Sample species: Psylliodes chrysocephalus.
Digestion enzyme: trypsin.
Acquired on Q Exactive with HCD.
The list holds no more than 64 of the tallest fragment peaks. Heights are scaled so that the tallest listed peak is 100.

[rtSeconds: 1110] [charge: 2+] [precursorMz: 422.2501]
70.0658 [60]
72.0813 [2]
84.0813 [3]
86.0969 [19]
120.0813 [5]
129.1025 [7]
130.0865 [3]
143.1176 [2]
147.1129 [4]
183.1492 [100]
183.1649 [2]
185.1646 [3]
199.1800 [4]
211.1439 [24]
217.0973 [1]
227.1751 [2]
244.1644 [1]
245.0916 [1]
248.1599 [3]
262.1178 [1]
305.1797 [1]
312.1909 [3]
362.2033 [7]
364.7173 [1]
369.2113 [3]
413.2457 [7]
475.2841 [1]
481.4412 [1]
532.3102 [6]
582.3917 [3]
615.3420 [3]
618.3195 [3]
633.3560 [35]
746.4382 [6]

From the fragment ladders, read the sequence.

Neutral mass 842.486 Da (precursor m/z 422.2501, 2+).

For the y series, read from the C-terminus and start from water plus a proton (19.018):
y1 147.1129: +128.0951 = K
y2 248.1599: +101.0470 = T
y3 305.1797: +57.0198 = G
y4 362.2033: +57.0236 = G
y5 475.2841: +113.0808 = L/I
y6 532.3102: +57.0261 = G
y7 633.3560: +101.0458 = T
y8 746.4382: +113.0822 = L/I
Final y -> MH+: 97.05 = P

b series, N-terminal end first, starting from the mass of a proton (1.007):
b2 211.1439: +210.1366 = a gap (could be L/I + P, in either order)
b3 312.1909: +101.0470 = T
b4 369.2113: +57.0204 = G

The spectrum matches PITGIGGTK, whose calculated mass is 842.486 Da. The ladders do not distinguish L from I.

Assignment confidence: firm
Fragment ions:
* 147.1129 = y1
* 248.1599 = y2
* 305.1797 = y3
* 362.2033 = y4
* 475.2841 = y5
* 532.3102 = y6
* 633.3560 = y7
* 746.4382 = y8
* 211.1439 = b2
* 312.1909 = b3
* 369.2113 = b4
* 129.1025 = y1-H2O
* 130.0865 = y1-NH3
* 615.3420 = y7-H2O
* 364.7173 = y8-H2O^2+
* 183.1492 = a2
* 413.2457 = p-H2O^2+
* 70.0658 = imm(P)
* 84.0813 = imm(K-NH3)
* 86.0969 = imm(L/I)